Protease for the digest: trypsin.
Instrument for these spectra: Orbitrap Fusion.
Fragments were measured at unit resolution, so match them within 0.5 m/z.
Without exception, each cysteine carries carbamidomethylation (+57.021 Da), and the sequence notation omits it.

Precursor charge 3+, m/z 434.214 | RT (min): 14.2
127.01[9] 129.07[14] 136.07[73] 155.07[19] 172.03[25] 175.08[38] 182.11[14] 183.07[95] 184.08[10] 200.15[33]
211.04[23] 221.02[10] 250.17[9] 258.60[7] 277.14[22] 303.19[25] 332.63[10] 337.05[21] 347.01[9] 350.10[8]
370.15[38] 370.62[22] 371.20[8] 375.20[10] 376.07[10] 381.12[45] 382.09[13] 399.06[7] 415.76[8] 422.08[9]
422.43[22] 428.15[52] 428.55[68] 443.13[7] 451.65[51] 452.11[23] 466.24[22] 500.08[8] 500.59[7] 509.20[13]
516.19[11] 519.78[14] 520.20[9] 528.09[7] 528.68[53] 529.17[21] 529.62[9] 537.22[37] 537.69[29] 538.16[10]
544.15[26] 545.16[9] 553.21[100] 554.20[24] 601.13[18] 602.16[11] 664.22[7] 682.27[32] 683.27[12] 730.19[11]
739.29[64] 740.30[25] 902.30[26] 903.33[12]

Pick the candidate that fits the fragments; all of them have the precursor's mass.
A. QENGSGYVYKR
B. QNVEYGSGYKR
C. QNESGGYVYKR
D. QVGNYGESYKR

(D)
b and y ions matched: 5 for A, 5 for B, 6 for C and 13 for D.

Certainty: 0.99
Marked peaks: y1 = 175.08, y2 = 303.19, y3 = 466.24, y4 = 553.21, y4(2+) = 277.14, y5 = 682.27, y6 = 739.29, y6(2+) = 370.15, y7 = 902.30, y7(2+) = 451.65, y8(2+) = 509.20, y9(2+) = 537.22, b4 = 399.06, y5-H2O = 664.22, y9-H2O(2+) = 528.09, b2-NH3 = 211.04, b4-H2O = 381.12, b5-H2O = 544.15, a2 = 200.15, precursor-H2O(3+) = 428.15, immonium Y = 136.07, b5-H2O M+1 = 545.16, y4 M+1 = 554.20, y5 M+1 = 683.27, y6 M+1 = 740.30, y7 M+1 = 903.33